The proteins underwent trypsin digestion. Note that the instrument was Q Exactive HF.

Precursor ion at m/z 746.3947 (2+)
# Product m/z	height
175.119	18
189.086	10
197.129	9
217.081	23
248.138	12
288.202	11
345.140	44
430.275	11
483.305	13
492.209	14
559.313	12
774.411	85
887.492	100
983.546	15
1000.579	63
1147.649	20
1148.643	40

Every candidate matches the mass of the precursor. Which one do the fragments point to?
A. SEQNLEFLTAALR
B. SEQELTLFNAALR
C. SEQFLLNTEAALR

C; SEQFLLNTEAALR.

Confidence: 99%
Interpreted peaks: 175.12 [y1], 189.09 [a2], 217.08 [b2], 288.20 [y2], 345.14 [b3], 430.28 [y4], 492.21 [b4], 559.31 [y5], 774.41 [y7], 887.49 [y8], 983.55 [y9-NH3], 1000.58 [y9], 1147.65 [y10]